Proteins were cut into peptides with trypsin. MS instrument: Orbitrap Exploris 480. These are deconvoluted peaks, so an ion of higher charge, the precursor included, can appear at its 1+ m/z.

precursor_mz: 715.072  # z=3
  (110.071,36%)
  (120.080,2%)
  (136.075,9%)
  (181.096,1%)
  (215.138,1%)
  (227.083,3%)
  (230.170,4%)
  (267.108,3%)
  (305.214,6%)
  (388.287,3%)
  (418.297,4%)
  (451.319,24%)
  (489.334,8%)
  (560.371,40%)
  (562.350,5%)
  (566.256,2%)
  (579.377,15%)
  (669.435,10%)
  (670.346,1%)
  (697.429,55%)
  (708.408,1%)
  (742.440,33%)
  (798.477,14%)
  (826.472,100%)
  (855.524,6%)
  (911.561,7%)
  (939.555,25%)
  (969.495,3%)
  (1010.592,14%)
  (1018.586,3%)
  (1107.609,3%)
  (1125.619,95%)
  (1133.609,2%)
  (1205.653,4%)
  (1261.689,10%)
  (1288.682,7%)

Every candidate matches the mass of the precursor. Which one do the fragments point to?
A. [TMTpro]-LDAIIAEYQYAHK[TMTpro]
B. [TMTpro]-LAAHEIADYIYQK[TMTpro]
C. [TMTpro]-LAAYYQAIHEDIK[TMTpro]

It's B: [TMTpro]-LAAHEIADYIYQK[TMTpro]. Count of matched b and y ions: 2 for A, 15 for B and 4 for C.

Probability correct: 0.99
What each peak is:
110.071: Imm-H
136.075: Imm-Y
267.108: int HE
305.214: intact tag
418.297: b1
451.319: y1
489.334: b2
560.371: b3
562.350: y2-NH3
579.377: y2
669.435: a4
697.429: b4
742.440: y3
798.477: a5
826.472: b5
855.524: y4
911.561: a6
939.555: b6
1010.592: b7
1018.586: y5
1107.609: b8-H2O
1125.619: b8
1133.609: y6
1288.682: b9